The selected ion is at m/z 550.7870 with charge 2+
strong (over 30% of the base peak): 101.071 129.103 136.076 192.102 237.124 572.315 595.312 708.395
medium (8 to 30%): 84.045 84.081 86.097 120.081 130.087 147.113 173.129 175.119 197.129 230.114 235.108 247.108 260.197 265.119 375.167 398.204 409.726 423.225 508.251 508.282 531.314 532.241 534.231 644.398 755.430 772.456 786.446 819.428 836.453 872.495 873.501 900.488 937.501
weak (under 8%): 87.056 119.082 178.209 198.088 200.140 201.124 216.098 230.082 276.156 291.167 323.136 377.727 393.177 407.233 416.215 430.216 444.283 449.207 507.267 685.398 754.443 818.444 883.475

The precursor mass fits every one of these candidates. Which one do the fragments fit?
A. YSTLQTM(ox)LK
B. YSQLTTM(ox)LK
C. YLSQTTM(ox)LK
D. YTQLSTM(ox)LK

Pick D, YTQLSTM(ox)LK. b and y ion matches: 5 for A, 5 for B, 5 for C and 10 for D.

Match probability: 99%
Explained peaks: {"84.045": "imm(Q-NH3)", "84.081": "imm(K-NH3)", "86.097": "imm(L/I)", "101.071": "imm(Q)", "129.103": "y1-H2O", "130.087": "y1-NH3", "136.076": "imm(Y)", "147.113": "y1", "173.129": "int LS-CO", "201.124": "int LS", "230.114": "int TQ", "237.124": "a2", "247.108": "b2-H2O", "260.197": "y2", "265.119": "b2", "375.167": "b3-H2O", "393.177": "b3", "407.233": "y3", "409.726": "y7-H2O^2", "444.283": "y4-CH4SO", "449.207": "int LSTM(ox)", "508.282": "y4", "531.314": "y5-CH4SO", "595.312": "y5", "644.398": "y6-CH4SO", "708.395": "y6", "772.456": "y7-CH4SO", "818.444": "y7-H2O", "819.428": "y7-NH3", "836.453": "y7", "873.501": "y8-CH4SO", "937.501": "y8"}